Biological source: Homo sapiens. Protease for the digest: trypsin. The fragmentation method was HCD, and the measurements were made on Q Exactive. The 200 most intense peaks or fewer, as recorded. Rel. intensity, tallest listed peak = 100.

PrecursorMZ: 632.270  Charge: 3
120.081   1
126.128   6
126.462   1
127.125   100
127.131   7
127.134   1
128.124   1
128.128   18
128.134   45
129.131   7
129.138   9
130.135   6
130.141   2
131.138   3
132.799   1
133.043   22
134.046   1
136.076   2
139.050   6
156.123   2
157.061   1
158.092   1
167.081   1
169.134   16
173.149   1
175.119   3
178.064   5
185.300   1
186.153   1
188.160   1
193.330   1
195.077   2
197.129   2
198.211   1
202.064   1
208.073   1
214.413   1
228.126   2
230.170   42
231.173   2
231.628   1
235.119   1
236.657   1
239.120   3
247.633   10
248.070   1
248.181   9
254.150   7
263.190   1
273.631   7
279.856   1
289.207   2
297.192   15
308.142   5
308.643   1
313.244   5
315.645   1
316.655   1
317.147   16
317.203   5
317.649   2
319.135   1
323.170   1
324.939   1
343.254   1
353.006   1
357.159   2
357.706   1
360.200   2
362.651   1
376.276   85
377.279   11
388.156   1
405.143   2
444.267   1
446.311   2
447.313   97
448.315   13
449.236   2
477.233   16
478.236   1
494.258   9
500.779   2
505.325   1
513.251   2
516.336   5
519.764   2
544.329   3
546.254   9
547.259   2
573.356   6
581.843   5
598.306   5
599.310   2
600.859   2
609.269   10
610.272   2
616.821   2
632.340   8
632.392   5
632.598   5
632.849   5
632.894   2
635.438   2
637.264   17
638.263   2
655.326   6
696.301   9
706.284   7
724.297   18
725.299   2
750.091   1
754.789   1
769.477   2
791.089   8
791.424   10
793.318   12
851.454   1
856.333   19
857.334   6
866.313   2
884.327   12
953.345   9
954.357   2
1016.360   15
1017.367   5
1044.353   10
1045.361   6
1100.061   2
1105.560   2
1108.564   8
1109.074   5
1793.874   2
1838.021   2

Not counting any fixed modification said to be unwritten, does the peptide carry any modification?
Yes, the peptide is modified: a TMT 6/10/11-plex tag on the N-terminus, carbamidomethylation on C2, carbamidomethylation on C3, carbamidomethylation on C5, carbamidomethylation on C6, trioxidation on C10 and a TMT 6/10/11-plex tag on K12.

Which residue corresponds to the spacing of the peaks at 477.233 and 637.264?
A difference of 160.031 is observed; it matches cysteine (C) with carbamidomethylation, residue mass 160.031.

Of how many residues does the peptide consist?
12 amino acid residues.

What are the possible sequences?
1) (tmt)-SC(cam)C(cam)SC(cam)C(cam)PVGC(triox)AK(tmt)	probable, 90%

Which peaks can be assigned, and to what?
- 127.13: reporter ion
- 447.31: y2
- 376.28: y1
- 128.13: reporter ion
- 230.17: cleaved tag
- 133.04: C(cam) immonium
- 856.33: a5
- 724.30: b4
- 128.13: reporter ion
- 637.26: b3
- 169.13: int PV-CO
- 477.23: b2
- 1016.36: a6
- 448.32: y2 M+1
- 884.33: b5
- 377.28: y1 M+1
- 1044.35: b6
- 609.27: a3
- 696.30: a4
- 129.14: reporter ion
- 129.13: reporter ion
- 706.28: b4-H2O
- 254.15: int PVG
- 127.13: reporter ion
- 1045.36: b6 M+1
- 130.14: reporter ion
- 126.13: reporter ion
- 857.33: a5 M+1
- 655.33: y4
- 598.31: y3
- 1017.37: a6 M+1
- 317.20: b1
- 131.14: reporter ion
- 449.24: a2
- 130.14: reporter ion
- 725.30: b4 M+1
- 197.13: int PV
- 231.17: cleaved tag M+1
- 638.26: b3 M+1
- 357.16: int C(cam)PV
- 405.14: int PVGC(triox)
- 289.21: a1
- 599.31: y3 M+1
- 610.27: a3 M+1
- 866.31: b5-H2O
- 851.45: y6
- 248.07: int C(cam)S
- 478.24: b2 M+1
- 128.12: reporter ion
- 134.05: C(cam) immonium M+1
- 127.13: reporter ion

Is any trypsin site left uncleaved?
There are none.

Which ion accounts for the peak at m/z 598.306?
m/z 598.306 is assigned as y3, that is, the last 3 residues (CAK), charge 1+.